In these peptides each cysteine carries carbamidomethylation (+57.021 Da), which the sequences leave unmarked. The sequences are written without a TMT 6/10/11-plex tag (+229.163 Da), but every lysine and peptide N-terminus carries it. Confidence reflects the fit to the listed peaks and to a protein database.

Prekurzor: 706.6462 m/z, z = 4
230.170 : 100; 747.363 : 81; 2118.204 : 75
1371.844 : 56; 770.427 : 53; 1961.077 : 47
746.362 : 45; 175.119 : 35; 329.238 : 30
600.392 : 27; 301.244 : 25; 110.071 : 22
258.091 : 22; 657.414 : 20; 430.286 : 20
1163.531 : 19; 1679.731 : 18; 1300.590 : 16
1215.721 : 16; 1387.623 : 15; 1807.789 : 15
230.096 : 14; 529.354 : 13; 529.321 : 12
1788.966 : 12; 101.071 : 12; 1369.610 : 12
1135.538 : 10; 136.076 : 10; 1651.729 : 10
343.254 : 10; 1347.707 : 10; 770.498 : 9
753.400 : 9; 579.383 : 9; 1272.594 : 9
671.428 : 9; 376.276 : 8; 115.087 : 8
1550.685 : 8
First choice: ILGSASPEEEQEKPILDRPTR
ID confidence: fairly confident
Modifications: only the fixed ones
Formula: C117[13C]8H209N31[15N]2O40
Monoisotopic mass: 2822.5544 Da
Error: +0.5 ppm
Matched intensity: 21%
Bond coverage: 5 of 20
Taxon: Homo sapiens
Interpreted peaks:
230.170 : 100 (cleaved tag); 747.363 : 81 (?); 2118.204 : 75 (?)
1371.844 : 56 (?); 770.427 : 53 (?); 1961.077 : 47 (?)
746.362 : 45 (?); 175.119 : 35 (y1); 329.238 : 30 (?)
600.392 : 27 (b4); 301.244 : 25 (?); 110.071 : 22 (?)
258.091 : 22 (?); 657.414 : 20 (?); 430.286 : 20 (?)
1163.531 : 19 (?); 1679.731 : 18 (?); 1300.590 : 16 (?)
1215.721 : 16 (?); 1387.623 : 15 (?); 1807.789 : 15 (?)
230.096 : 14 (?); 529.354 : 13 (?); 529.321 : 12 (y4)
1788.966 : 12 (?); 101.071 : 12 (imm(Q)); 1369.610 : 12 (?)
1135.538 : 10 (?); 136.076 : 10 (?); 1651.729 : 10 (?)
343.254 : 10 (b1); 1347.707 : 10 (?); 770.498 : 9 (?)
753.400 : 9 (?); 579.383 : 9 (?); 1272.594 : 9 (?)
671.428 : 9 (b5); 376.276 : 8 (?); 115.087 : 8 (?)
1550.685 : 8 (?)

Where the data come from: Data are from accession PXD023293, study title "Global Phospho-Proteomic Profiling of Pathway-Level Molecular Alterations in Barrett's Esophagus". Taxon: Homo sapiens. Sample details: material: esophageal biopsy; multiplexed: Barrett's esophagus, paired adjacent normal and non-Barrett's control biopsies. The proteins underwent trypsin digestion. Instrument for these spectra: Q Exactive HF-X. Note that fragments of known charge are reported as if singly charged.